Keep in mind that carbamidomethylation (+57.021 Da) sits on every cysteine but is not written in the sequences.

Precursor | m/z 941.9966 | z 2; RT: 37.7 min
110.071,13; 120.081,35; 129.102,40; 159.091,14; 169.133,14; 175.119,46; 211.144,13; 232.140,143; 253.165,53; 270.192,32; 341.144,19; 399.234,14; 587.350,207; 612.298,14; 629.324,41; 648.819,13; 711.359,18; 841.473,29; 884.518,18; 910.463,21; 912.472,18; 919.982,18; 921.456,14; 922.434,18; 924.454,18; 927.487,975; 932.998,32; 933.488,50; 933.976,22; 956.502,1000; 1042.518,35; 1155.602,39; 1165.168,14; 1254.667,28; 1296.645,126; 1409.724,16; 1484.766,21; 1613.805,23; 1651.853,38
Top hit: IRETEVIDPQDLLEGR
Confidence: 99%
Elemental formula: C80H135N23O29
Error: -0.5 ppm
Bond coverage: 10 of 15
Measured neutral mass: 1881.979 Da
Fragment annotation:
y1 +R	175.119
y2 +G	232.140
y5 +LLE	587.350
y8 +PQD	927.487
y9 +D	1042.518
y10 +I	1155.602
y11 +V	1254.667
y13 +TE	1484.766
y14 +E	1613.805
b2 +IR	270.192
b3 +E	399.234
b5 +TE	629.324
b7 +VI	841.473
b8 +D	956.502
b11 +PQD	1296.645
b11(2+)	648.819
b12 +L	1409.724
b14 +LE	1651.853
y8-NH3	910.463
b2-NH3	253.165
b5-NH3	612.298
b6-NH3	711.359
precursor-H2O(2+)	932.998
precursor-NH3(2+)	933.488
int DPQ	341.144

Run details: Origin (species): Homo sapiens. The sample: material: urine; clinical group: healthy; extract: protein fraction (ultrafiltration retentate, digested); fraction: fraction 6; method: LC-MS/MS, Q Exactive. The fragments were produced by HCD.